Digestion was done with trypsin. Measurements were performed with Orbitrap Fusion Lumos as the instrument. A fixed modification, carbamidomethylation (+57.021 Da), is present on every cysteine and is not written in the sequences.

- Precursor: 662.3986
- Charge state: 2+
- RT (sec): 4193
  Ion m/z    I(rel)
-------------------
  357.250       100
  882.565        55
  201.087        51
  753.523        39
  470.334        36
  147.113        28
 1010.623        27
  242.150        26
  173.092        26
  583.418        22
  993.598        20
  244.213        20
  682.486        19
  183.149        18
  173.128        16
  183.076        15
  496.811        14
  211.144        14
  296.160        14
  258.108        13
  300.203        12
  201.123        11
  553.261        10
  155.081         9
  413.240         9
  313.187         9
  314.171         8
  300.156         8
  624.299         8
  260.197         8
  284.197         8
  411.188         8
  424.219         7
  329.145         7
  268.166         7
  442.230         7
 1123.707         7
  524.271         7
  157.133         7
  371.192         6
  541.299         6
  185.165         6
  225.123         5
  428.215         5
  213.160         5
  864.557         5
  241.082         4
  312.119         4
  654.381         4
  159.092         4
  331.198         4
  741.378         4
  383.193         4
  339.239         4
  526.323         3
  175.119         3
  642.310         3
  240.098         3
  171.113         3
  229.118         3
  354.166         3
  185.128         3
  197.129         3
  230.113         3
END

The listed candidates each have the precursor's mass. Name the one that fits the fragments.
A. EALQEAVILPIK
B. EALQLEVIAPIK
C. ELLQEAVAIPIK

Final answer: A, EALQEAVILPIK. Number of matched b and y ions: 15 for A, 9 for B and 4 for C.

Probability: 0.99
Peak assignments: 147.113 [y1], 157.133 [AL-CO internal], 171.113 [AV internal], 173.092 [a2], 183.076 [b2-H2O], 183.149 [LP-CO internal], 185.128 [AL internal], 185.165 [VI-CO internal], 201.087 [b2], 211.144 [LP internal], 213.160 [VI internal], 230.113 [QE-CO internal], 240.098 [QE-H2O internal], 242.150 [LQ internal], 258.108 [QE internal], 260.197 [y2], 284.197 [AVI internal], 296.160 [b3-H2O], 300.156 [EAV internal], 313.187 [ALQ internal], 314.171 [b3], 329.145 [QEA internal], 339.239 [y3-H2O], 357.250 [y3], 371.192 [LQE internal], 413.240 [EAVI internal], 424.219 [b4-H2O], 428.215 [QEAV internal], 442.230 [b4], 470.334 [y4], 496.811 [y9-H2O++], 553.261 [b5-H2O], 583.418 [y5], 624.299 [b6-H2O], 642.310 [b6], 682.486 [y6], 741.378 [b7], 753.523 [y7], 864.557 [y8-H2O], 882.565 [y8], 993.598 [y9-NH3], 1010.623 [y9], 1123.707 [y10]